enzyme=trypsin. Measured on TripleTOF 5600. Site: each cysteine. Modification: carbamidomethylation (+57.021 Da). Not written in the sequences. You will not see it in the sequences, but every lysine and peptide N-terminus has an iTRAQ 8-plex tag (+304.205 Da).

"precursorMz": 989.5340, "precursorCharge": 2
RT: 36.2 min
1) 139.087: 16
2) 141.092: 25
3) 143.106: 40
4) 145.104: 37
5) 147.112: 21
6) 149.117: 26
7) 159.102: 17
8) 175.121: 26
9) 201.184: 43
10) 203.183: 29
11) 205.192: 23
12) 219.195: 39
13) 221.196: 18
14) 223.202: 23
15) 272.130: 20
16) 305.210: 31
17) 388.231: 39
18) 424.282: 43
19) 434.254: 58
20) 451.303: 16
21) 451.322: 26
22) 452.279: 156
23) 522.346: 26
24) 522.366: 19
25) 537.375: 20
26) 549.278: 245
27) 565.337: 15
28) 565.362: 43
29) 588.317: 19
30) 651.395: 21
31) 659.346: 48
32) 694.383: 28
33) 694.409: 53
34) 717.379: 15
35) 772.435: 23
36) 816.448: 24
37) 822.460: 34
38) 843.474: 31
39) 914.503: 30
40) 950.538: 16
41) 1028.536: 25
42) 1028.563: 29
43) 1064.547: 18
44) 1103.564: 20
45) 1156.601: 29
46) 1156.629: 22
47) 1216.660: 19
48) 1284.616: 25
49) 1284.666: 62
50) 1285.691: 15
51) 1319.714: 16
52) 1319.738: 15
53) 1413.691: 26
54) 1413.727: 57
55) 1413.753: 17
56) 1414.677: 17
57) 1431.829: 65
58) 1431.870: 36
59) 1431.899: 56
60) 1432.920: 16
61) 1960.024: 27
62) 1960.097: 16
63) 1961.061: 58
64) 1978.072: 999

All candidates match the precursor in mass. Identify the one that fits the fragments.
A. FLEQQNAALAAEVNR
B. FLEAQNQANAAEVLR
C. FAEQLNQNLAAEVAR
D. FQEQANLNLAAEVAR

Selected: A, FLEQQNAALAAEVNR. Ion matches (b and y): 18 for A, 8 for B, 3 for C and 3 for D.

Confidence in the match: almost certain, 99%
Peak labels: 175.121: y(1), 305.210: intact tag, 388.231: y(3), 424.282: a(1), 452.279: b(1), 537.375: a(2), 565.362: b(2), 588.317: y(5), 659.346: y(6), 694.409: b(3), 772.435: y(7), 822.460: b(4), 843.474: y(8), 914.503: y(9), 950.538: b(5), 1028.536: y(10), 1064.547: b(6), 1156.601: y(11), 1284.666: y(12), 1319.738: b(9), 1413.691: y(13), 1978.072: precursor